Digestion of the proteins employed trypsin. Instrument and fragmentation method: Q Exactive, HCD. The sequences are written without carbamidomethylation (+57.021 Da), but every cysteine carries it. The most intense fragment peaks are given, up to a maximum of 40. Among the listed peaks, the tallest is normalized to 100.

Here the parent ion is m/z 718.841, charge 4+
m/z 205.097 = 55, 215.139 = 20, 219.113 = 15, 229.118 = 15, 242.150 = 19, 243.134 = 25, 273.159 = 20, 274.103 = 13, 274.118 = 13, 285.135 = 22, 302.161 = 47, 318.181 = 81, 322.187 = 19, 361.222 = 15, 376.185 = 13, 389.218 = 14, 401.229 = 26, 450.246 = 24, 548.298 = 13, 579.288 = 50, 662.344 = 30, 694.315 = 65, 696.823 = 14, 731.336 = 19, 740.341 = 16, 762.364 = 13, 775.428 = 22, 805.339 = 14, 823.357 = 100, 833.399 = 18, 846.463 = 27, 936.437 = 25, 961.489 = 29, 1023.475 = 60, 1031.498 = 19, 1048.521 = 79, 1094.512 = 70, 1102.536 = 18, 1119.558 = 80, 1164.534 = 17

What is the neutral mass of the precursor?
2871.335 Da; that is (m/z − 1.00728) times 4.

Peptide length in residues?
24 residues in total.

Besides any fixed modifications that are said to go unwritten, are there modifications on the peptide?
Yes, the peptide carries oxidation on M3.

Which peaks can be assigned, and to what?
215.139 (a(2)), 219.113 (internal AF), 229.118 (internal ID), 243.134 (b(2)), 274.118 (internal SW), 322.187 (y(2)), 376.185 (internal FID), 450.246 (y(3)), 579.288 (y(4)), 694.315 (y(5)), 696.823 (b(12)++), 731.336 (b(13)-H2O++), 740.341 (b(13)++), 823.357 (y(6)), 936.437 (y(7)), 1023.475 (y(8)), 1094.512 (y(9)), 1164.534 (b(10))

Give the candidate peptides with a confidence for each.
LEM(ox)QGDKQAFIDSWIASLEDEQFR
Estimated confidence: 0.99

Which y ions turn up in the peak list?
y2, y3, y4, y5, y6, y7, y8 and y9.

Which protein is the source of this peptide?
HTH-type transcriptional regulator LuxT (luxT, B6ERN7), residues 74 to 97.

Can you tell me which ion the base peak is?
The ion observed at m/z 823.357 is y(6). It represents the last 6 residues (EDEQFR), charge 1+.